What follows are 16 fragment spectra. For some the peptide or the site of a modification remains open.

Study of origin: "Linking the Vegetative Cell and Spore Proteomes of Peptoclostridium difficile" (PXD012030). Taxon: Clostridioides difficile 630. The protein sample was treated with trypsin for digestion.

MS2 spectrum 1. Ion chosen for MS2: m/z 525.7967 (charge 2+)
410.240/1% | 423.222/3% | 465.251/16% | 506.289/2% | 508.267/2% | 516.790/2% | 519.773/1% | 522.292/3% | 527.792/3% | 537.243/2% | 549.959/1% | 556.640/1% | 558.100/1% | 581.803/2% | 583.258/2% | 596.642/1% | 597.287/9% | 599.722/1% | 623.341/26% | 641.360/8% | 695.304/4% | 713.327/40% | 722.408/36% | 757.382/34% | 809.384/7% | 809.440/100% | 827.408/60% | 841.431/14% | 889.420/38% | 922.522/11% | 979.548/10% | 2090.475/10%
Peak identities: b5-H2O (410.240) | y3 (423.222) | parent-H2O++ (516.790) | y4 (522.292) | y5 (623.341) | y6 (722.408) | y7 (809.440) | y8 (922.522) | y9 (979.548)
Hits:
#1 AGLSVTVFEK - secure, 99%
Precursor error: +3.0 ppm | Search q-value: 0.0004 | Protein match: Thioredoxin reductase (trxB2, Q185Q5) | Location: 23-32

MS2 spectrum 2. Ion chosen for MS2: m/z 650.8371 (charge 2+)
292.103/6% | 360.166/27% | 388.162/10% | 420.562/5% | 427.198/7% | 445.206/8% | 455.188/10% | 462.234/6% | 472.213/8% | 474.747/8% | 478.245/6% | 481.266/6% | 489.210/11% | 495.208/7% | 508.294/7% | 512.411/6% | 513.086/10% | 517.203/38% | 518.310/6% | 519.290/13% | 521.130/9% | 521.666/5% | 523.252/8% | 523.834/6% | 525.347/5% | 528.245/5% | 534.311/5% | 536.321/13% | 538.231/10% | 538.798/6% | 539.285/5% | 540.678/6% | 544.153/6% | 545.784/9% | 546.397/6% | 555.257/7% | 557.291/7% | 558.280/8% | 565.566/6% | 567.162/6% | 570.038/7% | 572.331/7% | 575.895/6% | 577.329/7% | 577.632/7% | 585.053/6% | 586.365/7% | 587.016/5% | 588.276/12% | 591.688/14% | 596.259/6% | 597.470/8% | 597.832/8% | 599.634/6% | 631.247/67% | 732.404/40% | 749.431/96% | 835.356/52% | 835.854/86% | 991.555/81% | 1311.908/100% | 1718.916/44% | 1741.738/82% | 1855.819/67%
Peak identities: b3-H2O (292.103) | int. NVFT (462.234) | y4-H2O (518.310) | y4-NH3 (519.290) | y4 (536.321) | b10-NH3++ (555.257) | y6-NH3 (732.404) | y6 (749.431) | y8 (991.555)
Hits:
#1 GHDLENVFTLR - probable, 90%
Precursor error: +1.9 ppm | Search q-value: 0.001 | Protein match: Oxidoreductase (CD630_16230, Q186H7) | Location: 570-580

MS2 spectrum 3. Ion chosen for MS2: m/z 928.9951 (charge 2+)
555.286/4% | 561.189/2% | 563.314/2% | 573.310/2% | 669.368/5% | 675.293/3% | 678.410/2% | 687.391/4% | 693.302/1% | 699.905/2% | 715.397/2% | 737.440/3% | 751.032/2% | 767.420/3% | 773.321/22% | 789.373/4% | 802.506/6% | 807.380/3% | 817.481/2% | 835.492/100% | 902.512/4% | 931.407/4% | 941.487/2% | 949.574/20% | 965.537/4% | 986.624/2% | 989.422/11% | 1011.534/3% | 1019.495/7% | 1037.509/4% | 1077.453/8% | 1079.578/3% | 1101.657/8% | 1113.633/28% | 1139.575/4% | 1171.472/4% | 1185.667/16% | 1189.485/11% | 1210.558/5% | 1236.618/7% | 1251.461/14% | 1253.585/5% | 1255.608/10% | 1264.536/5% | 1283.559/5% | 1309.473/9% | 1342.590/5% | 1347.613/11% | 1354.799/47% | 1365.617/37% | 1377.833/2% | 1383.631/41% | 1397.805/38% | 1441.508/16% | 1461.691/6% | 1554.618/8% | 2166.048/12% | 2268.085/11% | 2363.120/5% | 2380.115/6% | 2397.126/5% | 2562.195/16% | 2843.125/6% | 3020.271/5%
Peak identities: y7 (802.506) | y9 (986.624) | y10 (1101.657) | y13 (1354.799)
Hits:
#1 DWSNPGVDAIINTILTK - probable, 90%
Precursor error: +4.1 ppm | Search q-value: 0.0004 | Protein match: Oligosaccharide deacetylase (CD630_25980, Q182T7) | Location: 185-201

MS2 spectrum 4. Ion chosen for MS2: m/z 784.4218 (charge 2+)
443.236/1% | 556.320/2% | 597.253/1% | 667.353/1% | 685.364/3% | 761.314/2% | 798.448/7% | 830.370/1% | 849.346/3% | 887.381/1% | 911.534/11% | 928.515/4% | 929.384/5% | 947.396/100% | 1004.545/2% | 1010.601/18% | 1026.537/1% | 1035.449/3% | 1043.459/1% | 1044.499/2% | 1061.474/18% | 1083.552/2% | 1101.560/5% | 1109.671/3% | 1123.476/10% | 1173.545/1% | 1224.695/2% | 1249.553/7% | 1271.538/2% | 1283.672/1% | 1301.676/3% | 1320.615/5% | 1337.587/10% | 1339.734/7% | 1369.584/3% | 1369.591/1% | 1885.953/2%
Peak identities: y4 (443.236) | y5 (556.320) | y6-H2O (667.353) | y6 (685.364) | y7 (798.448) | y8 (911.534) | y9 (1010.601) | y10 (1109.671) | y11 (1224.695) | y12 (1339.734)
Hits:
#1 VEDDVVILELGPNR - secure, 99%
Precursor error: +2.4 ppm | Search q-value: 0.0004 | Protein match: Preprotein translocase, yajc subunit (CD630_28010, Q183N6) | Location: 61-74

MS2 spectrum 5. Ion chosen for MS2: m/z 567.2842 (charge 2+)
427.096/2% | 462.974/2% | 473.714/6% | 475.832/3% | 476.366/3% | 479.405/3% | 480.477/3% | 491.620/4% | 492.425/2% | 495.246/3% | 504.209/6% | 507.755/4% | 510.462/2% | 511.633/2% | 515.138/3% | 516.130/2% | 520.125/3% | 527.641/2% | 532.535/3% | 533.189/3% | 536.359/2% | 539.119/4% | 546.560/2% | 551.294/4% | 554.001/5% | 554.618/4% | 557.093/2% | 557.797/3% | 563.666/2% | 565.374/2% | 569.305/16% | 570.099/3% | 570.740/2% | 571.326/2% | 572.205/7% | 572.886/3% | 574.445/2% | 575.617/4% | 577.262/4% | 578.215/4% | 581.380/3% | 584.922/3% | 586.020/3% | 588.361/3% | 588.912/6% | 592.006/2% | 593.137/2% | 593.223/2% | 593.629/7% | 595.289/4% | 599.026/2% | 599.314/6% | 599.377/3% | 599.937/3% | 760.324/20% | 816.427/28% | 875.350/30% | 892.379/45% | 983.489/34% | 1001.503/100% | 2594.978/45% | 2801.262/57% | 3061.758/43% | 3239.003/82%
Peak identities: int. PNYE (504.209) | b5-NH3 (599.314) | b7 (816.427) | y8-NH3 (875.350) | y8 (892.379) | b9-H2O (983.489) | b9 (1001.503)
Hits:
#1 KLPNYEAGQN - probable, 90%
Precursor error: +2.3 ppm | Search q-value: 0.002 | Protein match: Histidine triad (HIT) protein (CD630_24470, Q182D4) | Location: 107-116

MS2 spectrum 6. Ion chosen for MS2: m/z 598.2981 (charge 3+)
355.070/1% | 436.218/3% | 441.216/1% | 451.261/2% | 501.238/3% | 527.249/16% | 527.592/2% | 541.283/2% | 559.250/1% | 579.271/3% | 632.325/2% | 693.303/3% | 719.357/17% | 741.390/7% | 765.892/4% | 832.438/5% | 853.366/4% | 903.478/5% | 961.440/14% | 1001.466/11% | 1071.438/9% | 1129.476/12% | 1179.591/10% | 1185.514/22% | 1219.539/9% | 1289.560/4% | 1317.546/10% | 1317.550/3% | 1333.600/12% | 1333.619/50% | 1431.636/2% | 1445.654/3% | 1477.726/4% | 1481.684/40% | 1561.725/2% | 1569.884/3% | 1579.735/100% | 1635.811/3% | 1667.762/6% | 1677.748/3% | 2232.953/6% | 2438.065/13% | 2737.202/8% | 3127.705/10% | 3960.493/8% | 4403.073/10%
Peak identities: y5 (632.325) | y6 (719.357) | y13++ (765.892) | y7 (832.438) | y8 (903.478) | b8 (961.440) | y10 (1179.591)
Hits:
#1 FDITHFEAISNEELK - probable, 90%
Precursor error: +2.5 ppm | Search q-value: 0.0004 | Protein match: Alanine--tRNA ligase (alaS, Q18BE7) | Location: 598-612

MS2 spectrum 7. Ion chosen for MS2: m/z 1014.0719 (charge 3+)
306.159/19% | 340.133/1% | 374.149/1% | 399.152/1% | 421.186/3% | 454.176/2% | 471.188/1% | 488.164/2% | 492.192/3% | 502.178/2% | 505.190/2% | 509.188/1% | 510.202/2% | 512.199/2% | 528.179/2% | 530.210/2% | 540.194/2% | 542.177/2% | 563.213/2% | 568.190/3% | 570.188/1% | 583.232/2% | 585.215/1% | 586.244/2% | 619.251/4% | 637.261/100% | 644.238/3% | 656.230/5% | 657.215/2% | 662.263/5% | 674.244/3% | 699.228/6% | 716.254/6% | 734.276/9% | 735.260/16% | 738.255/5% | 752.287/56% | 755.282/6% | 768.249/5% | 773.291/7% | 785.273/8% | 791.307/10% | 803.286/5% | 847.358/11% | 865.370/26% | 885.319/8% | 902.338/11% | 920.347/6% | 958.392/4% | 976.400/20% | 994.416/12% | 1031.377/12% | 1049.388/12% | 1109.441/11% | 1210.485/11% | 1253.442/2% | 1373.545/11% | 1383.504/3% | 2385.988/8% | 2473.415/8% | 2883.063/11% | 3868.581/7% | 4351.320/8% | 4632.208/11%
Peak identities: y2 (306.159) | int. MNQ (374.149) | y3 (421.186) | b4-NH3 (488.164) | int. NEEE (502.178) | b4 (505.190) | int. YTDE (509.188) | b5-NH3 (585.215) | y5-H2O (619.251) | y5 (637.261) | b6-NH3 (716.254) | y6-NH3 (734.276) | b7-NH3 (803.286) | y7-NH3 (847.358) | y14++ (865.370) | y8-NH3 (976.400)
Hits:
#1 MMNQPMSTM(ox)NEEEVYTDEINSEDMR - uncertain, 55%

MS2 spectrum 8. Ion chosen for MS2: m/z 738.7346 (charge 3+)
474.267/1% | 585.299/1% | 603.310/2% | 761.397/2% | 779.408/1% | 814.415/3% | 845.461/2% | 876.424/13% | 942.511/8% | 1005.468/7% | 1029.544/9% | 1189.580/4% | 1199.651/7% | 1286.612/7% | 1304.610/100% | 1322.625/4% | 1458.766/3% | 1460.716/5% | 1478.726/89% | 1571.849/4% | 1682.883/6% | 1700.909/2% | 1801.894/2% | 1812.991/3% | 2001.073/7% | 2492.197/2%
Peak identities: y9 (845.461) | y10 (942.511) | y11 (1029.544) | y13 (1199.651) | y16 (1458.766) | y17 (1571.849) | y18-NH3 (1682.883) | y19 (1812.991) | y21 (2001.073)
Hits:
#1 VNSTIQISTAGISPGGGVGNTRK - probable, 90%
Precursor error: +2.5 ppm | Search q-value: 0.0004 | Protein match: Germination protease (gpr, Q182F6) | Location: 189-211

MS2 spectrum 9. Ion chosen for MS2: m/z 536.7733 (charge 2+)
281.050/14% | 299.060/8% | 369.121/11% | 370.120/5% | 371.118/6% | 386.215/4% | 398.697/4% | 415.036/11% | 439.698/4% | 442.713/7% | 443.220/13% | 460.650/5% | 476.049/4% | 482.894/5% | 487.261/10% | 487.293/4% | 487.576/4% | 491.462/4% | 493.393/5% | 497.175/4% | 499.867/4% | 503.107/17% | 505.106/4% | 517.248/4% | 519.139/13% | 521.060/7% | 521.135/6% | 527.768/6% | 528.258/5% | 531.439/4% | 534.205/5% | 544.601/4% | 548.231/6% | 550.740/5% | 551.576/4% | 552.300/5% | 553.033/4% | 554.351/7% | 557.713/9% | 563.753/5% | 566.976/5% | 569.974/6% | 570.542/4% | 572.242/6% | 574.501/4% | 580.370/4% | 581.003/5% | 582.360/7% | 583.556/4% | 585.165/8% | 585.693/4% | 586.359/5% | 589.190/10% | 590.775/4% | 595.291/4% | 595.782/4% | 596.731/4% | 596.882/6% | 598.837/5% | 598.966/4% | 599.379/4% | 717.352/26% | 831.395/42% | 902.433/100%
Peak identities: y3 (386.215) | y8-H2O++ (442.713) | y4 (487.261) | parent-H2O++ (527.768) | parent-NH3++ (528.258) | y6 (717.352) | y7 (831.395) | y8 (902.433)
Hits:
#1 AVANTETPNR - secure, 99%
Precursor error: +1.1 ppm | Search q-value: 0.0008 | Protein match: ATP-dependent helicase/nuclease subunit A (addA, Q18AN9) | Location: 424-433

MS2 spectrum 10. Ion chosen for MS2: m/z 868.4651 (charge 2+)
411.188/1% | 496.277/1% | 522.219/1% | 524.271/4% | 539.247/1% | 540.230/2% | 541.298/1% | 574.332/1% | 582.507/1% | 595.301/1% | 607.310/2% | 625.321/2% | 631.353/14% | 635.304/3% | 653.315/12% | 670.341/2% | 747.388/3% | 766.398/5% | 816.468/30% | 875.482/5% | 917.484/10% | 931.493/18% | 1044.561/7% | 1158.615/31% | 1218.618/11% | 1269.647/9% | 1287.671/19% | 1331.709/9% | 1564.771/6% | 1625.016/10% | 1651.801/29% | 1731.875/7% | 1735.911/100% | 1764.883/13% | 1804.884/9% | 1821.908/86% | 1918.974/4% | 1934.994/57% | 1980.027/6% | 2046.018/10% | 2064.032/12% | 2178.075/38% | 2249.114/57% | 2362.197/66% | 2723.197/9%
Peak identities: y7 (747.388) | y8 (875.482) | y11 (1218.618) | b12-NH3 (1287.671) | y12 (1331.709) | parent (1735.911)
Hits:
#1 GSFILDIDKDLSSPTK - probable, 90%
Precursor error: +6.7 ppm | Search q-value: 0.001 | Protein match: 3-mercaptopyruvate sulfurtransferase (sseA, Q18C56) | Location: 46-61

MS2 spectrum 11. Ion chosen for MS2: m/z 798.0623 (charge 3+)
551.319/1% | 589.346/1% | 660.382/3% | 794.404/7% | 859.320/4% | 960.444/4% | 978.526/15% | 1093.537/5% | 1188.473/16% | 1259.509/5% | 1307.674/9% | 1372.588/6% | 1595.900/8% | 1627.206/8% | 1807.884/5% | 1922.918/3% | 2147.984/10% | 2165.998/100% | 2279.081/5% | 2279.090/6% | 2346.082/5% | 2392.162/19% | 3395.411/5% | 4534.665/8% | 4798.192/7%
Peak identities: y4 (551.319) | y6 (794.404) | y8 (978.526) | y11 (1307.674) | y15 (1807.884) | y16 (1922.918) | y19-H2O (2147.984) | y19 (2165.998) | y20 (2279.081) | parent (2392.162)
Hits:
#1 ILGGEDFTHDLTDAINEFKEK - probable, 90%
Precursor error: +2.4 ppm | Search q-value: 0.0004 | Protein match: ATP synthase subunit alpha (atpA, Q180W8) | Location: 475-495

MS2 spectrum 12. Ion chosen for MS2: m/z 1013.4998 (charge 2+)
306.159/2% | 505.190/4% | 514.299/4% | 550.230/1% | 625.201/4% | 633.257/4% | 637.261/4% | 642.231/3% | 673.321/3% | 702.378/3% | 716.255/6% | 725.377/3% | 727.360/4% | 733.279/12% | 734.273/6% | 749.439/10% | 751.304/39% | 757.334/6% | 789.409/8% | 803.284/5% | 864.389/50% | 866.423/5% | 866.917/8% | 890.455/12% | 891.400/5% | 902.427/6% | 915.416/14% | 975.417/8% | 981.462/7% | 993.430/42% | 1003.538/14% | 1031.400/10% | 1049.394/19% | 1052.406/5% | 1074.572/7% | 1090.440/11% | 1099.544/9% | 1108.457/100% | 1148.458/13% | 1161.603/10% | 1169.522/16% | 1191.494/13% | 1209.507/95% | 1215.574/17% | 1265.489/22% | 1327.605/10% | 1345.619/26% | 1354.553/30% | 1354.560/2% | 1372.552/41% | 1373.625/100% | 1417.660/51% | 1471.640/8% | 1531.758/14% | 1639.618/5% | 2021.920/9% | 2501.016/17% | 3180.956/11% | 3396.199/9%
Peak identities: y4 (514.299) | y6 (702.378) | y7 (789.409) | y8 (890.455) | y9 (1003.538) | y10 (1074.572) | y11 (1161.603)
Hits:
#1 ASANMYLNSALTSSTPELR - probable, 90%
Precursor error: +0.7 ppm | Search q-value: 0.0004 | Protein match: Spore coat protein (CD630_02130, Q18CV2) | Location: 30-48

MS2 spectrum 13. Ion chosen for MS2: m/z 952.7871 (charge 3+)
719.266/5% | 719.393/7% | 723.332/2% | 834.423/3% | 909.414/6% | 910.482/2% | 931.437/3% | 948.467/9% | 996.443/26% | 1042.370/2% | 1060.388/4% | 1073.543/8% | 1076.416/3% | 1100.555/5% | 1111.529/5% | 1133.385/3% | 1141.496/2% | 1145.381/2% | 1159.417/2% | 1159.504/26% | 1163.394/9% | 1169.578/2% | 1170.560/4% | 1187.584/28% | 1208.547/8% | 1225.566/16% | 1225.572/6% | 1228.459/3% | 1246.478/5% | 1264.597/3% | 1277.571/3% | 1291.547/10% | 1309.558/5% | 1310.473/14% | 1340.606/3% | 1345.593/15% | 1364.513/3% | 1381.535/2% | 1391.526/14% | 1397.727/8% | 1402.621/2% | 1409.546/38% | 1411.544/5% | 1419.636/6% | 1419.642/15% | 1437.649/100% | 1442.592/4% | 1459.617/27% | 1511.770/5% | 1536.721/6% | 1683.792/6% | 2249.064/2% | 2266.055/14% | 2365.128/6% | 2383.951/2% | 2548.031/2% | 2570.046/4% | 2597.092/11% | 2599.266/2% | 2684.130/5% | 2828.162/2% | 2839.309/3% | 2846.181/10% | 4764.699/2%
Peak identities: y6 (723.332) | y7 (909.414) | b8 (910.482) | y8 (996.443) | b9 (1073.543) | y9-H2O (1141.496) | y9 (1159.504) | b10-H2O (1169.578) | b10-NH3 (1170.560) | b10 (1187.584) | y10 (1345.593) | b12 (1397.727) | y11-NH3 (1442.592) | y11 (1459.617) | b13 (1511.770)
Hits:
#1 SPYLLQHAYNPINWYSWNDEAFK - probable, 90%
Precursor error: +1.8 ppm | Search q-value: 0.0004 | Protein match: Spermatogenesis-associated protein 20-like TRX domain-containing protein (CD630_15680, Q186C3) | Location: 15-37

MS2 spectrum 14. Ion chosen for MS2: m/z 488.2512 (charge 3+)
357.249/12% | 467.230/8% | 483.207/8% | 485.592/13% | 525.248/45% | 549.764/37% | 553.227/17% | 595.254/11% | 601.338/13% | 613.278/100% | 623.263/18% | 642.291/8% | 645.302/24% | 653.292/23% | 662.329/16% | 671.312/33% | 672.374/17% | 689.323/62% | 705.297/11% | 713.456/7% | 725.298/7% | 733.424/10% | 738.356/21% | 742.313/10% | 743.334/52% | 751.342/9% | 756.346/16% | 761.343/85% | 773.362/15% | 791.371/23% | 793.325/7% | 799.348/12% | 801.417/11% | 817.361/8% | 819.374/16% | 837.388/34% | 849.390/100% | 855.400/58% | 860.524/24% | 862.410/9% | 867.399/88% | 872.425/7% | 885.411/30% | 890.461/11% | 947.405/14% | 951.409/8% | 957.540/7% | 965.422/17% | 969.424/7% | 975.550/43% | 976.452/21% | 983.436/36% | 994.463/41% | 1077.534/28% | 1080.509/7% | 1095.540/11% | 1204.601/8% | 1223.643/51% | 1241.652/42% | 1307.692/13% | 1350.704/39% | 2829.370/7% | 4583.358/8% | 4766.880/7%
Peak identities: b5 (601.338) | y6-NH3 (645.302) | y6 (662.329) | b6 (672.374) | y7-H2O (773.362) | y7 (791.371) | b7 (801.417) | y8 (862.410)
Hits:
#1 KLVEMAEQQMAGK - probable, 90%
Precursor error: -0.1 ppm | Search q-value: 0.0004 | Protein match: Small, acid-soluble spore protein alpha (sspA, Q183C2) | Location: 58-70

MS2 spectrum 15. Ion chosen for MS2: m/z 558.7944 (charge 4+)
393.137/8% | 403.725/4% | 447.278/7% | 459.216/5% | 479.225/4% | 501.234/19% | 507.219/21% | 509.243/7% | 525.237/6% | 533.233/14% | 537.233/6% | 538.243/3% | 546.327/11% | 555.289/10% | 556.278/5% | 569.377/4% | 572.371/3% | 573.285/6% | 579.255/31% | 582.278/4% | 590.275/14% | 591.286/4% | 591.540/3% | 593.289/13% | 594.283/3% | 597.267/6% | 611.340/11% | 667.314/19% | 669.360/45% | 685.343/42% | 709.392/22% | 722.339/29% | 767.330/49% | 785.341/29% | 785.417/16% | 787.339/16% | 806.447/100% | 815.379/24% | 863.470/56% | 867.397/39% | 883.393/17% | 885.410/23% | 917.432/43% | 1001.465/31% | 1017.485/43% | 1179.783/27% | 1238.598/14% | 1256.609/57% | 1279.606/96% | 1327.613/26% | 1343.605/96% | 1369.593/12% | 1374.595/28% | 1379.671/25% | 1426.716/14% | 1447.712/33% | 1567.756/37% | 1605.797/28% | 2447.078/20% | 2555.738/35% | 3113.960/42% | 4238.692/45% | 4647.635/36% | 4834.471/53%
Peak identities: y7++ (403.725) | b9++ (509.243) | y5 (546.327) | b11++ (593.289) | b13++ (685.343) | y6 (709.392) | y7 (806.447) | y8 (863.470) | b9 (1017.485) | b12-H2O (1238.598) | b12 (1256.609) | b14 (1426.716)
Hits:
#1 HEVIHTNDAPAALGPYSQAIK - probable, 90%
Precursor error: +6.7 ppm | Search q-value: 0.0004 | Protein match: Translation inhibitor endoribonuclease (CD630_25130, Q182K0) | Location: 3-23

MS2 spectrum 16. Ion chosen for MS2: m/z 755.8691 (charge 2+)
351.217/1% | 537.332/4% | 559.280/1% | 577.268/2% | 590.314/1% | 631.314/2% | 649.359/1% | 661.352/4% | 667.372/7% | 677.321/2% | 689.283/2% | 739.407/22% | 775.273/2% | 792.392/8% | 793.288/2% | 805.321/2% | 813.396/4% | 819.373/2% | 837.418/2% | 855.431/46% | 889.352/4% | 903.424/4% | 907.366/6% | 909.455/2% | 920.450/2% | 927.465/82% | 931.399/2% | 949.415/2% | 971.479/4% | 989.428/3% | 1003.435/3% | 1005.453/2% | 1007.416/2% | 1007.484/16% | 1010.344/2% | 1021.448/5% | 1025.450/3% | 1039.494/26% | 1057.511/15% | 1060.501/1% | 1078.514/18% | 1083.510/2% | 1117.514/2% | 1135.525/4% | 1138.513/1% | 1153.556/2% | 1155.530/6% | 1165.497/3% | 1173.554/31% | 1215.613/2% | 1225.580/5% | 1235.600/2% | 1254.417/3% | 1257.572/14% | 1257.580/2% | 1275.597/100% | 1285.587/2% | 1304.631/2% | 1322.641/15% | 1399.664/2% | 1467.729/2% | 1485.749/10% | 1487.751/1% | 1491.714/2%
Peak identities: y6 (590.314) | y7 (661.352) | y8 (792.392) | y9-NH3 (903.424) | y9 (920.450) | y10 (1007.484) | y11-H2O (1060.501) | y11 (1078.514) | y12 (1225.580) | y13-H2O (1304.631) | y13 (1322.641)
Hits:
#1 STPFASQMAAETAAK - probable, 90%
Precursor error: +6.8 ppm | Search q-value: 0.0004 | Protein match: Small ribosomal subunit protein uS11 (rpsK, Q18CI7) | Location: 61-75